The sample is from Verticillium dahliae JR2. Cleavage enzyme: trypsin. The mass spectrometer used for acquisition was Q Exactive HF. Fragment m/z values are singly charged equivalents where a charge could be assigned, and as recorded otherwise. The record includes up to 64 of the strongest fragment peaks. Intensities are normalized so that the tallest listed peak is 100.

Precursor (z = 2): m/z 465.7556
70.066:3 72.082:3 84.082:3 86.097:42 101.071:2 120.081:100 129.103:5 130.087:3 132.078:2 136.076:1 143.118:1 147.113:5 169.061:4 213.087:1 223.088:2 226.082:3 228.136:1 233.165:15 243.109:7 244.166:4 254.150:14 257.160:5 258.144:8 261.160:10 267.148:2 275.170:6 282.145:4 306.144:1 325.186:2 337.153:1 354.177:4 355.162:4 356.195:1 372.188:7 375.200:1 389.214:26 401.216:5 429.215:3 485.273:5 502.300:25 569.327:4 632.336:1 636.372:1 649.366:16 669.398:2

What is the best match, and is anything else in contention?
[-17.0265]-QGIFLNQK
Estimated confidence: secure

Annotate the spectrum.
mz,ion
120.08,imm(F)
86.10,imm(L/I)
389.21,y(3)
502.30,y(4)
649.37,y(5)
233.17,internal IF-CO
254.15,a(3)
261.16,internal IF
258.14,y(2)-NH3
243.11,internal NQ
372.19,y(3)-NH3
275.17,y(2)
129.10,y(1)-H2O
257.16,y(2)-H2O
147.11,y(1)
485.27,y(4)-NH3
401.22,a(4)
282.15,b(3)
169.06,b(2)
429.22,b(4)
130.09,y(1)-NH3
84.08,imm(K-NH3)
325.19,y(5)^2
101.07,imm(Q)
228.14,internal LN
632.34,y(5)-NH3
356.20,internal LNQ
375.20,internal FLN

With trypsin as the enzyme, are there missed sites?
It has none.

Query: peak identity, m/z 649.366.
It is y(5) at m/z 649.366: the last 5 residues (FLNQK), charge 1+.

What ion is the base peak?
m/z 120.081 is imm(F): the immonium ion of phenylalanine.